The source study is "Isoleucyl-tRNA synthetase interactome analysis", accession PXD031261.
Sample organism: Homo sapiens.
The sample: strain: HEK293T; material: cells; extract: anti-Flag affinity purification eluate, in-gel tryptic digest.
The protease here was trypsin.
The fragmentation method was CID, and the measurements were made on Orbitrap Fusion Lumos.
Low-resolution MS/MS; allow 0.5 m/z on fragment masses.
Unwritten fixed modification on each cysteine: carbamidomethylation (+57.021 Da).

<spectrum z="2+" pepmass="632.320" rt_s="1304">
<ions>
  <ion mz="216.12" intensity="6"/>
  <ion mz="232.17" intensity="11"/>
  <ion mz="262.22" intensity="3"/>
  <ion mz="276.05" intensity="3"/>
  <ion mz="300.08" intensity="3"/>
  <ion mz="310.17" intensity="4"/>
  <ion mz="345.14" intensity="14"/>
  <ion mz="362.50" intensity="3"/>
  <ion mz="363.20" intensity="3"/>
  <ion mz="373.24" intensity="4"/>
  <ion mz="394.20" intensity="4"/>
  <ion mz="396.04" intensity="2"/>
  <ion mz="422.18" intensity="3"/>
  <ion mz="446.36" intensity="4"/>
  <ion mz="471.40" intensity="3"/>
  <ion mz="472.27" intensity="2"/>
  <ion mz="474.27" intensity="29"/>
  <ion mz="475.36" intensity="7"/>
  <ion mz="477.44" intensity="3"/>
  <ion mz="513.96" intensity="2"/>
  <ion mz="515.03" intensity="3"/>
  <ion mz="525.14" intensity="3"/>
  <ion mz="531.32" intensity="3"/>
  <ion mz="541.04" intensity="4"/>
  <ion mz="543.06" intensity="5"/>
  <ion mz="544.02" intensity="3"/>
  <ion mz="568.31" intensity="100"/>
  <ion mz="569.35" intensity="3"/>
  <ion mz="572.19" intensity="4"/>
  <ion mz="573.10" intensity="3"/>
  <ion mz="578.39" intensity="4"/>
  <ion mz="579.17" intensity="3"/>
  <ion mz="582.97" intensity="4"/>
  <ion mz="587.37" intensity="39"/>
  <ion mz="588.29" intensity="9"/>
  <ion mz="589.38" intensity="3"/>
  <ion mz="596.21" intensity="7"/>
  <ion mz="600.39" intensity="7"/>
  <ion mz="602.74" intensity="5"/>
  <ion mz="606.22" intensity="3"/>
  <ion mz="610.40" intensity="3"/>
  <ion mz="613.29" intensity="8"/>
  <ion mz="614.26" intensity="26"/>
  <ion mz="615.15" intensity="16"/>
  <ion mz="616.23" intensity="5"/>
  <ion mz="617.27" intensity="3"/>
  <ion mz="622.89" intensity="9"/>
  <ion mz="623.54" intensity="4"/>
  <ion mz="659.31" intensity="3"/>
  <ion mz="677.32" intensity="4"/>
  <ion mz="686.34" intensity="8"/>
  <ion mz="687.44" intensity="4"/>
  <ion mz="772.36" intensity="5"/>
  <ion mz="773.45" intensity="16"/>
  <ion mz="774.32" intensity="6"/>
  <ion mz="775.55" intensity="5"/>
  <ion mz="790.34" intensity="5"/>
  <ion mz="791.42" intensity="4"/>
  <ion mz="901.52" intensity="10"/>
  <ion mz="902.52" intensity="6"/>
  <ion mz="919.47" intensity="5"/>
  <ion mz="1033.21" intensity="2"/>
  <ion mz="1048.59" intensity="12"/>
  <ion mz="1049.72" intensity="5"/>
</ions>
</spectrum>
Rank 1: SQM[+15.9949]QSVIELGR
Assignment confidence: 99%
PTMs: oxidation on M3
Calculated monoisotopic mass: 1262.6289 Da
Explained intensity: 40%
Bonds covered: 8 of 10
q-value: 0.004
Source protein: Isoleucine--tRNA ligase, cytoplasmic (IARS1, P41252)
Precursor neutral mass: 1262.625 Da
Stretches of unproven order: S1-Q2, G10-R11
Peak assignments: [(216.12, "b2"), (232.17, "y2"), (345.14, "b3-H2O or y3"), (363.20, "b3"), (474.27, "y4"), (475.36, "y4 isotope"), (587.37, "y5"), (588.29, "y5 isotope"), (659.31, "b6-H2O"), (677.32, "b6"), (686.34, "y6"), (687.44, "y6 isotope"), (772.36, "b7-H2O"), (773.45, "y7"), (774.32, "y7 isotope"), (790.34, "b7"), (901.52, "y8"), (919.47, "b8"), (1048.59, "y9"), (1049.72, "y9 isotope")]